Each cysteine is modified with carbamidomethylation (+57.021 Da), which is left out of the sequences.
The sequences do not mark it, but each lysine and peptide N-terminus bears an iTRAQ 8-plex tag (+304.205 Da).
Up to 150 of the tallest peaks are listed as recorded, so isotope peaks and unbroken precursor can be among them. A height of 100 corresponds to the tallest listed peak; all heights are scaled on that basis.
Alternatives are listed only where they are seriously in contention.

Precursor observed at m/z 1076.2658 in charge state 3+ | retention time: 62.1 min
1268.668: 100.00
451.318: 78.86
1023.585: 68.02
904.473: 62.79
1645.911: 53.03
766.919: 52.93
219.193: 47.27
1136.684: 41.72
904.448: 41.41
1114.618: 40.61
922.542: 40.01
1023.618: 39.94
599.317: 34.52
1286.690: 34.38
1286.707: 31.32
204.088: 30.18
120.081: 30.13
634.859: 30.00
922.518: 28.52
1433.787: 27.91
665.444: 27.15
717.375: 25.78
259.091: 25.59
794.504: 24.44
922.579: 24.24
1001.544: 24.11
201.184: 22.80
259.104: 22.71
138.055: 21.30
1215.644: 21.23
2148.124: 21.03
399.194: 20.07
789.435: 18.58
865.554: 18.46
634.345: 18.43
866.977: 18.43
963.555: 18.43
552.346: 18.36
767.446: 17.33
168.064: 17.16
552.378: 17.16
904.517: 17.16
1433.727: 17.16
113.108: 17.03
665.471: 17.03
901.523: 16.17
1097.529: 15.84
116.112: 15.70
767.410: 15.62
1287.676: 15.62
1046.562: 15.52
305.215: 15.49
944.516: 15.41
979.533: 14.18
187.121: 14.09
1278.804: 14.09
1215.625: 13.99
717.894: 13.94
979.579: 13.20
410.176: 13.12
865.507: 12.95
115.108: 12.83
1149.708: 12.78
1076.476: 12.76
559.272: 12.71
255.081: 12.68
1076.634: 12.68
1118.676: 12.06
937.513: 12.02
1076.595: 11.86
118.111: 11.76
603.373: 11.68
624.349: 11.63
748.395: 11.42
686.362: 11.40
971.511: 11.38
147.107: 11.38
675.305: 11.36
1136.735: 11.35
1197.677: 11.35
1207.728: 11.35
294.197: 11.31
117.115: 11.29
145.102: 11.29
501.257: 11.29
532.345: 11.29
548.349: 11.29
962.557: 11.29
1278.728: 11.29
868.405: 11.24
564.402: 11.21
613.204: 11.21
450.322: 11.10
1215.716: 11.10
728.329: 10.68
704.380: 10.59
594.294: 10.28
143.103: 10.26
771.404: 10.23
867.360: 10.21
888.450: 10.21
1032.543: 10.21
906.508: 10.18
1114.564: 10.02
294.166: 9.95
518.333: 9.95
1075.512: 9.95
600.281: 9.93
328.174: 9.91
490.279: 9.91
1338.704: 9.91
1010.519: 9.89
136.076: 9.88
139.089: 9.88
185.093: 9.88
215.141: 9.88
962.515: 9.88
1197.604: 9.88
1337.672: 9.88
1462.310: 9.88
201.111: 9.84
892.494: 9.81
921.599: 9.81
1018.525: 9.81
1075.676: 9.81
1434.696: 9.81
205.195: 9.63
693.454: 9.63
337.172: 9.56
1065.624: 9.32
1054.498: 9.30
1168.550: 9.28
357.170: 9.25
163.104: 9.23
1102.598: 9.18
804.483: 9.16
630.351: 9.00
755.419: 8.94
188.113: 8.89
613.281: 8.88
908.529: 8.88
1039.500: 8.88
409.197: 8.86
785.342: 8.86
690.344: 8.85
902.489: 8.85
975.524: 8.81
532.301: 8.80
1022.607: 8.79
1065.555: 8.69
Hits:
1. LNAGEDPITAFVLSSEAALTGAELTK, 98%
Modifications: only the fixed ones | Measured neutral mass: 3225.776 Da | Order not fixed by the main ion series: L1-N2, G4-E5, P7-I8, V12-L13, S14-A17, G21-A22, L24-T25
Fragment ions: 451.318 is y1, 665.444 is y3, 794.504 is y4, 922.542 is y6, 1023.585 is y7, 1136.684 is y8, 1207.728 is y9, 532.345 is b2, 603.373 is b3, 789.435 is b5, 904.473 is b6, 1114.618 is b8, 1215.644 is b9, 1286.690 is b10, 1433.787 is b11, 1645.911 is b13, 1118.676 is y8-H2O, 962.515 is y16-NH3 2+, 1268.668 is b10-H2O, 305.215 is tag ion, 113.108 is reporter, 115.108 is reporter, 116.112 is reporter, 117.115 is reporter, 118.111 is reporter

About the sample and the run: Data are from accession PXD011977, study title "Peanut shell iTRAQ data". Organism of origin: Arachis hypogaea. The sample: run type: fraction series; material: shell; extract: high-pH reversed-phase peptide fraction; itraq channels: mixed treatment conditions. Peptides were generated by digestion with trypsin. MS instrument: TripleTOF 5600.